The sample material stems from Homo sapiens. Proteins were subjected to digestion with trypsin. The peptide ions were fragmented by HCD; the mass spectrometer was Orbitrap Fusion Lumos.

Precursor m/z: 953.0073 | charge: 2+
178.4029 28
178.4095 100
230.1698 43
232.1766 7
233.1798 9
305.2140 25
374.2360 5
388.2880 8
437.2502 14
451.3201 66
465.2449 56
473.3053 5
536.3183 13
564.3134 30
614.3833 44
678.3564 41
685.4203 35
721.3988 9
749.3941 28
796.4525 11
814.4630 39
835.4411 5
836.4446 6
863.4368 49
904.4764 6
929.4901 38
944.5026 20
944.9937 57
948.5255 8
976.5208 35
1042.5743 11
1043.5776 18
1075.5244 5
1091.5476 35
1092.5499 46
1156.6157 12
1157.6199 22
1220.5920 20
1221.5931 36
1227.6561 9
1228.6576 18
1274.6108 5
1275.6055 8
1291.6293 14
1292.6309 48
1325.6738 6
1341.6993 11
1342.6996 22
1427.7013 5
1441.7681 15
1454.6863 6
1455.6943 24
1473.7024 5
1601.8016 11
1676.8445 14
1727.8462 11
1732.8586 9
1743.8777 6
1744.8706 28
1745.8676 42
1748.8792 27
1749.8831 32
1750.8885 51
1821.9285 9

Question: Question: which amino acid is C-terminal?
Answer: It is lysine (K).

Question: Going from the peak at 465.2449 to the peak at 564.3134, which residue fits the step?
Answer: The residue mass of valine (V) is 99.0684, which matches the gap of 99.0685.

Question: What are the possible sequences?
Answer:
1. [+304.2071]-C[+57.0215]VNANIDEAYK[+304.2071] 99%

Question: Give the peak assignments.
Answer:
intact tag	305.2140
a1	437.2502
y1	451.3201
b1	465.2449
a2	536.3183
b2	564.3134
y2	614.3833
b3	678.3564
y3	685.4203
a4	721.3988
b4	749.3941
y4-H2O	796.4525
y4	814.4630
a5	835.4411
b5	863.4368
y5	929.4901
a6	948.5255
b6	976.5208
y6	1042.5743
b7	1091.5476
b7 iso1	1092.5499
y7	1156.6157
b8	1220.5920
y8	1227.6561
b9-NH3	1274.6108
b9	1291.6293
y9	1341.6993
b10	1454.6863

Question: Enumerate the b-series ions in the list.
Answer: b1, b2, b3, b4, b5, b6, b7, b8, b9 and b10.

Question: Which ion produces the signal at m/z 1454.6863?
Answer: That's b10 at m/z 1454.6863, in other words the first 10 residues (CVNANIDEAY), charge 1+.